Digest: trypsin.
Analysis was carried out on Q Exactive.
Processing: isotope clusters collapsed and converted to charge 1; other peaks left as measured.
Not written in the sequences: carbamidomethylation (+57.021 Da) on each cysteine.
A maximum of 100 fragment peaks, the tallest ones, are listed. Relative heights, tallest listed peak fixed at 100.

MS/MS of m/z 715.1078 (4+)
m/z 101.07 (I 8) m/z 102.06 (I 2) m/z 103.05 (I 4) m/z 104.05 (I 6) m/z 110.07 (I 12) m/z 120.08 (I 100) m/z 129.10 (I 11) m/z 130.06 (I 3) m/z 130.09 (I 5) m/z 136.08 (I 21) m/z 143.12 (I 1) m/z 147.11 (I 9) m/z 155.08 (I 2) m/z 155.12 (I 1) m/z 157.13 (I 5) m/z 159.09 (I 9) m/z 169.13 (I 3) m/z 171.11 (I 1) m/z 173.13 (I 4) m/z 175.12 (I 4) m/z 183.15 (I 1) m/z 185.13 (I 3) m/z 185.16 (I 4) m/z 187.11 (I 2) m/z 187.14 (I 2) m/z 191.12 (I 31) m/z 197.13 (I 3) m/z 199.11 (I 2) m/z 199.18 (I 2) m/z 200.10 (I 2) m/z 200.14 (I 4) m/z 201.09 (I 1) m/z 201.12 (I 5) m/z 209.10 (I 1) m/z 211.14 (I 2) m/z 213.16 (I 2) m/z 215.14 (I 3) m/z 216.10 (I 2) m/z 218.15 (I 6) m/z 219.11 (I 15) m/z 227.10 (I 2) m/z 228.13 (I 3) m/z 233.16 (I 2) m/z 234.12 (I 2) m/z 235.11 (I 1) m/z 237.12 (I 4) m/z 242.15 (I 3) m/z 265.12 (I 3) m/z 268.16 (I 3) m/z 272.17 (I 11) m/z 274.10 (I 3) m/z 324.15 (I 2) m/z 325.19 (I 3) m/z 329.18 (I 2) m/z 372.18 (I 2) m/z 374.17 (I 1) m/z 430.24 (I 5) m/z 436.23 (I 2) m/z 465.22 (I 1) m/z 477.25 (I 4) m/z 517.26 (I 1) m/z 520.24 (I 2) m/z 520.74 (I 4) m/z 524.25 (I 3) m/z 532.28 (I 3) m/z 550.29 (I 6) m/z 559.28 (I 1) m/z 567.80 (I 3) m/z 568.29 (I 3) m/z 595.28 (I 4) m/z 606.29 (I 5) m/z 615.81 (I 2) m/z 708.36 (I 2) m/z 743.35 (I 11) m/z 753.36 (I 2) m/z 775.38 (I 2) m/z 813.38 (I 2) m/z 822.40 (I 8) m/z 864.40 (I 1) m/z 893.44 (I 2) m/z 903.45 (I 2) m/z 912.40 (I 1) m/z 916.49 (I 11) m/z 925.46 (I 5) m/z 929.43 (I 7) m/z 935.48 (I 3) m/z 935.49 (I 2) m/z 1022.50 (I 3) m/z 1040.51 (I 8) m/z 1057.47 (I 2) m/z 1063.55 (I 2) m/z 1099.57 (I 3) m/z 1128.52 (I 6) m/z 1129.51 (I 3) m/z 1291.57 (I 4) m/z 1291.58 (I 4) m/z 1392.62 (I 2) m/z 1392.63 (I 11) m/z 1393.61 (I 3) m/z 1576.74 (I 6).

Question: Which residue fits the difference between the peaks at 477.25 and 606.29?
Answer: The observed gap, 129.04, agrees with the residue mass of glutamate (E), 129.04.

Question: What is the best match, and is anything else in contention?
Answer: FASGEIHALNIQALTYAQWHEMQAK
Confidence: 99%
Also possible: none

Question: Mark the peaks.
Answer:
y1	147.11
y2	218.15
y4	477.25
y5	606.29
y6	743.35
y6++	372.18
y7	929.43
y7++	465.22
y9	1128.52
y10	1291.58
y11	1392.63
y12++	753.36
y13	1576.74
b2	219.11
b8	813.38
b10	1040.51
y1-H2O	129.10
y1-NH3	130.09
y2-H2O	200.14
y2-NH3	201.12
y3-NH3	329.18
y7-NH3	912.40
y8-H2O++	520.24
y8-NH3++	520.74
b10-H2O	1022.50
b11-H2O++	568.29
a2	191.12
AL-CO internal	157.13
AL internal	185.13
LT-CO internal	187.14
LT-H2O internal	197.13
QA internal	200.10
HA internal	209.10
LT internal	215.14
ASG internal	216.10
LN internal	228.13
YA internal	235.11
TY-CO internal	237.12
IQ internal	242.15
TY internal	265.12
SGE internal	274.10
WH internal	324.15
HALN internal	436.23
immonium Q	101.07
immonium E	102.06
immonium M	104.05
immonium H	110.07
immonium F	120.08
immonium Y	136.08
immonium W	159.09

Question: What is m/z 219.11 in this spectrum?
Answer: m/z 219.11 is labelled b2, which refers to the first 2 residues (FA), charge 1+.

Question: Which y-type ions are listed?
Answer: y1, y2, y4, y5, y6, y7, y9, y10, y11, y12 and y13.

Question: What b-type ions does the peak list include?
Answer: b2, b8 and b10.

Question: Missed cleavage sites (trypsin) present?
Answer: There are none.